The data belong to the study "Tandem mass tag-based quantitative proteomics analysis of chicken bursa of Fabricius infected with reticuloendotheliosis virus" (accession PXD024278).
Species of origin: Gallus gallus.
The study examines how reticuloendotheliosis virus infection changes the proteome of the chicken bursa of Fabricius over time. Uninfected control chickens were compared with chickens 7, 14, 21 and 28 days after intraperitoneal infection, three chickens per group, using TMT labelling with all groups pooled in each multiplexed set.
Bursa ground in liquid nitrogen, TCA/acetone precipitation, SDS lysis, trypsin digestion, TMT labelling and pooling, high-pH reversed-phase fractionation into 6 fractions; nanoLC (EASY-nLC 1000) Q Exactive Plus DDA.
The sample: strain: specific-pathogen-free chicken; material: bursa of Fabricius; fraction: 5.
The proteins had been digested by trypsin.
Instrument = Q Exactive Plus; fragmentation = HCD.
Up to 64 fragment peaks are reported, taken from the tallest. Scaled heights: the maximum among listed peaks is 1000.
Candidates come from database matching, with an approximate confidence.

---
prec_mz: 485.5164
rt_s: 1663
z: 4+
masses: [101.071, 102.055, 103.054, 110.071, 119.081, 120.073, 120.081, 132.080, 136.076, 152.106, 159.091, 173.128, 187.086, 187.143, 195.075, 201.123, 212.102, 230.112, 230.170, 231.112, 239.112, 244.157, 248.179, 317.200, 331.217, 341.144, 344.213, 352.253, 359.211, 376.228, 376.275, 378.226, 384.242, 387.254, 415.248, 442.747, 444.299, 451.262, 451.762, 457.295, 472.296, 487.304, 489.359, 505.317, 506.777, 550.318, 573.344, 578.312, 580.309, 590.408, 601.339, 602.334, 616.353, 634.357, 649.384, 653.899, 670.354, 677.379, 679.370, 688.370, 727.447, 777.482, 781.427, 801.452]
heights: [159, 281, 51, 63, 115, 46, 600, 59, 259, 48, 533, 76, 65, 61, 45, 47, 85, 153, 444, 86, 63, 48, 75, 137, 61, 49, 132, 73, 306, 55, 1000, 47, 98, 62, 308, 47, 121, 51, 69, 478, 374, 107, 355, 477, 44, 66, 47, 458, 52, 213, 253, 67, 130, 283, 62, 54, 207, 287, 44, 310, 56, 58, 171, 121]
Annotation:
y1 376.275
y2 505.317
y3 634.357
y4 781.427
b1 359.211
b2 472.296
b3 601.339
b4 688.370
b5 801.452
y2-H2O 487.304
y2-H2O++ 244.157
y3-H2O 616.353
b4-H2O 670.354
a1 331.217
a2 444.299
a3 573.344
internal-SL-CO 173.128
internal-SL 201.123
internal-TQ-H2O 212.102
internal-TQ 230.112
imm. Q 101.071
imm. E 102.055
imm. F 120.081
whole tag 230.170
Proposed sequence: [TMT6plex]-EIESLTQQFEEK[TMT6plex], 0.99
Modifications: a TMT 6/10/11-plex tag on the N-terminus and a TMT 6/10/11-plex tag on K12
Chemical formula: C80[13C]8H141N17[15N]2O29
Calculated monoisotopic mass: 1938.0352 Da
Precursor error: +0.7 ppm
Explained intensity: 54%
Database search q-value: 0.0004
Protein match: Myosin-11 (MYH11, P10587)
Position in protein: 1406-1417
Order not fixed by the main ion series: T6-Q8